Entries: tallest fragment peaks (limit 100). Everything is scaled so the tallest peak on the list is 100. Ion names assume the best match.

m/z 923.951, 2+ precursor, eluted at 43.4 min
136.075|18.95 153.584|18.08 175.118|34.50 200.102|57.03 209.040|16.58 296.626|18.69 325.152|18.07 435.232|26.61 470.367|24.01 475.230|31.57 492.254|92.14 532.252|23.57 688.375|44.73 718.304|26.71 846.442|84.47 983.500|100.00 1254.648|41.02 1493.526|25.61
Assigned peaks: 175.118 [y1], 492.254 [y4], 688.375 [y6], 846.442 [y8], 983.500 [y9], 1254.648 [y12], 200.102 [b2], 475.230 [y4-NH3], 136.075 [Imm-Y]
Shortlist:
1. AQYTEGTIHGTPVPGYR: 90%
Mods: none
Calculated monoisotopic mass: 1845.9010 Da
Bonds covered: 7 of 16
Precursor neutral mass: 1845.887 Da

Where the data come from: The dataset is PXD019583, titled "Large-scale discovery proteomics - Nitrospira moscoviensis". Sample organism: Nitrospira moscoviensis. The peptides come from proteins digested with trypsin. The instrument used was Q Exactive.